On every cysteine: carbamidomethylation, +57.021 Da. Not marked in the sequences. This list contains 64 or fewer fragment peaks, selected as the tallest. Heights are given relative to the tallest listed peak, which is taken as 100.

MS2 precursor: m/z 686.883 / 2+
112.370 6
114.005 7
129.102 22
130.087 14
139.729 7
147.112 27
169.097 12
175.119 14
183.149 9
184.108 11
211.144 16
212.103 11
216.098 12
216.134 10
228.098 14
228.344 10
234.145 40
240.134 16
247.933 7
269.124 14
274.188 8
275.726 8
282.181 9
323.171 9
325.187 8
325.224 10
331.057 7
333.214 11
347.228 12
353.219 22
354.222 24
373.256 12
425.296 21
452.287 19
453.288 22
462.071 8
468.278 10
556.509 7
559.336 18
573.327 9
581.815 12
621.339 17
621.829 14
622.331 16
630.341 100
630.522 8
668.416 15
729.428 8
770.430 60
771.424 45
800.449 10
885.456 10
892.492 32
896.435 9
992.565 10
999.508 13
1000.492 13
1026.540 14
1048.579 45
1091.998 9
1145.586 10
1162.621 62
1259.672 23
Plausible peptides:
#1 IPNGVYRPELSK [0.99]
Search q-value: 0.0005
Precursor neutral mass: 1371.751 Da
Order taken from the database: G4-V5, P8-E9
Peak identities:
| m/z | ion |
|---|---|
| 129.102 | y1-H2O |
| 130.087 | y1-NH3 |
| 147.112 | y1 |
| 183.149 | a2 |
| 184.108 | PN-CO internal |
| 211.144 | b2 |
| 212.103 | PN internal |
| 216.134 | y2-H2O |
| 234.145 | y2 |
| 269.124 | PNG internal |
| 325.187 | b3 |
| 347.228 | y3 |
| 573.327 | y5 |
| 581.815 | y10++ |
| 621.339 | y11-H2O++ |
| 621.829 | y11-NH3++ |
| 622.331 | y11-NH3++ isotope |
| 630.341 | y11++ |
| 729.428 | y6 |
| 800.449 | b7 |
| 892.492 | y7 |
| 1026.540 | b9 |
| 1048.579 | y9 |
| 1145.586 | y10-NH3 |
| 1162.621 | y10 |
| 1259.672 | y11 |
Probable co-eluting peptide: GTSQNDPNWVVR [z=2] - y1 175.119, y2 274.188, y3 373.256, y4 559.336, y6 770.430, y7 885.456, y8 999.508

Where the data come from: enzyme=trypsin. MS/MS acquired on Q Exactive.